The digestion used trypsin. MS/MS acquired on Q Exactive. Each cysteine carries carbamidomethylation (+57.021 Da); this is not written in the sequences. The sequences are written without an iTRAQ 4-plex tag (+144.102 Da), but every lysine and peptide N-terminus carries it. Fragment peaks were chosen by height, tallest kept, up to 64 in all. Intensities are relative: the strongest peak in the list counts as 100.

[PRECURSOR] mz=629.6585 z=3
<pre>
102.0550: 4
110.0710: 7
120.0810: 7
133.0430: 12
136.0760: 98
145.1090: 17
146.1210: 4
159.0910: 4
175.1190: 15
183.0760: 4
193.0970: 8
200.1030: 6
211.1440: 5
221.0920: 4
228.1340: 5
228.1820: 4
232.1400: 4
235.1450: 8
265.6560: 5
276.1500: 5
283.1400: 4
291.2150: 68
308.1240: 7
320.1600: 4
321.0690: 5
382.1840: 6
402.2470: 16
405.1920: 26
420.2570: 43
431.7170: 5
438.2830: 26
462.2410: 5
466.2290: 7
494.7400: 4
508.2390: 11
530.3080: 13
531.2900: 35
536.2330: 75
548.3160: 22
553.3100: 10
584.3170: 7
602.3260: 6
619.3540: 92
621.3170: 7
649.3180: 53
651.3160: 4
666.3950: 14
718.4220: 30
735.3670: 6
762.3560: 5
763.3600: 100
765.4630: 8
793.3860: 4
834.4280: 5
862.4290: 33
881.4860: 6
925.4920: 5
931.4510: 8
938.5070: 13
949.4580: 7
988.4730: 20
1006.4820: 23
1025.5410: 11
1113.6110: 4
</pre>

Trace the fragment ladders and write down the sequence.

Neutral mass 1885.954 Da (precursor m/z 629.6585, 3+).

y ladder as read from the C-terminus, with water plus a proton (19.018) as the base:
y1 291.2150: +272.1972 = K(+144.10)
y2 420.2570: +129.0420 = E
y3 548.3160: +128.0590 = Q
y4 619.3540: +71.0380 = A
y5 718.4220: +99.0680 = V
y6 881.4860: +163.0640 = Y
y7 938.5070: +57.0210 = G
y8 1025.5410: +87.0340 = S
Interval from the last y ion to the full peptide (MH+): 861.42 = a stretch of undetermined residues

b series, read from the N-terminus, beginning at a proton (1.007):
b1 276.1500: +275.1427 = M with the terminal +144.10
b2 405.1920: +129.0420 = E
b3 536.2330: +131.0410 = M
b4 649.3180: +113.0850 = L/I
b5 763.3600: +114.0420 = N
b6 862.4290: +99.0690 = V
b7 949.4580: +87.0290 = S
b8 1006.4820: +57.0240 = G

Record: peptide MEMINVSGYVAQEK, matched; mass 1885.952 Da, calculated. The mass differences alone cannot distinguish L from I.

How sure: almost certain, 99%
Ions assigned: y1 291.2150 | y2 420.2570 | y3 548.3160 | y4 619.3540 | y5 718.4220 | y6 881.4860 | y7 938.5070 | y8 1025.5410 | b1 276.1500 | b2 405.1920 | b3 536.2330 | b4 649.3180 | b5 763.3600 | b6 862.4290 | b7 949.4580 | b8 1006.4820 | y2-H2O 402.2470 | y3-H2O 530.3080 | y3-NH3 531.2900 | y3-H2O²⁺ 265.6560 | y4-NH3 602.3260 | b7-H2O 931.4510 | b8-H2O 988.4730 | a3 508.2390 | a5 735.3670 | a6 834.4280 | internal-GY-CO 193.0970 | internal-AQ 200.1030 | internal-GY 221.0920 | internal-IN 228.1340 | internal-SGY 308.1240 | internal-GYV 320.1600 | immonium E 102.0550 | immonium Y 136.0760 | intact tag 145.1090